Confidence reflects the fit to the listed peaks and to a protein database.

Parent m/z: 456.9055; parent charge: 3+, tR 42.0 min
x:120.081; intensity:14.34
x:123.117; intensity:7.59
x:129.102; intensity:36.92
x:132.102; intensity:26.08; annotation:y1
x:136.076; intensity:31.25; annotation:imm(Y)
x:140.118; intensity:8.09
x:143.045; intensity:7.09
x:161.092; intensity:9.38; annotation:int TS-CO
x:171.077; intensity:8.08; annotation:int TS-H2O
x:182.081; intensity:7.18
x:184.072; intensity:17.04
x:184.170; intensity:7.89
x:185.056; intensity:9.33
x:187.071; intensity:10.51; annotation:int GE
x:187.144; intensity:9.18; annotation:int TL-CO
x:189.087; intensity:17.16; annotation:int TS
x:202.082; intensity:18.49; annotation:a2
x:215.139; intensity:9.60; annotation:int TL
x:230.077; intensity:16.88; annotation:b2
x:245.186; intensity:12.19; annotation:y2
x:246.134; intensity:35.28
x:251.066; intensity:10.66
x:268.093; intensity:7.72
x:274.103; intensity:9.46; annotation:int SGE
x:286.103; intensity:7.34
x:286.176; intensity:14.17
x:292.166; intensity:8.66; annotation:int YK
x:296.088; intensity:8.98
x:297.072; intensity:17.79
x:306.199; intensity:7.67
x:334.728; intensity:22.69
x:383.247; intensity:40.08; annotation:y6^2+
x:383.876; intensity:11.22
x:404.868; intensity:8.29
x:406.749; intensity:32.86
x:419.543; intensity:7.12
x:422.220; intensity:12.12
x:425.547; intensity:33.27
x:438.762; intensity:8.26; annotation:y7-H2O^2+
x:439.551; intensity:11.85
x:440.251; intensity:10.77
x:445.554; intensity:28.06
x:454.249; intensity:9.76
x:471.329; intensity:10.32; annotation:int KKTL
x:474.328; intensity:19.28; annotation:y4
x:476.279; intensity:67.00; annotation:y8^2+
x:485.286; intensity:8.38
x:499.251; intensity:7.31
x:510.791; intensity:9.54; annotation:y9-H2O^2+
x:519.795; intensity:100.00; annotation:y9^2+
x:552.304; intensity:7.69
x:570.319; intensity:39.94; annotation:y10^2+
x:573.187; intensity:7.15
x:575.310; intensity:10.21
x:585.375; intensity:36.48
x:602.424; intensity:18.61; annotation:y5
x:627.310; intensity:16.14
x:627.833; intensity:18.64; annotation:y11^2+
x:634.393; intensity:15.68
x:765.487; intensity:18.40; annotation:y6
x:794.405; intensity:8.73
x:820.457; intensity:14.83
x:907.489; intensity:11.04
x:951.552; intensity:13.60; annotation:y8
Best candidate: NDTSGEYKKTLL
Match confidence: 99%
Alternative assignments: none
Calculated mass: 1367.6933 Da | Explained intensity: 50% | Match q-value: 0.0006 | Source protein: Annexin A6 (ANXA6, P08133) | Protein positions: 307-318 | Taxon: Homo sapiens | Measured neutral mass: 1367.695 Da | Residues whose order the peaks leave open: G5-E6, K9-T10

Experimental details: The sample under study is from Homo sapiens. The study maps HLA class I peptides presented by primary hepatocytes isolated from liver tissue of patients with HBV infection and/or hepatocellular carcinoma, to find HBV-derived and tumour-associated antigen peptides for immunotherapy. Hepatocytes from tumour-free and tumour tissues were isolated without perfusion, HLA-I complexes were immunoprecipitated, and the eluted peptides were identified by LC-MS/MS. The spectra come from peptides that were not subjected to protease digestion. Instrument: Orbitrap Fusion Lumos (fragmentation by HCD).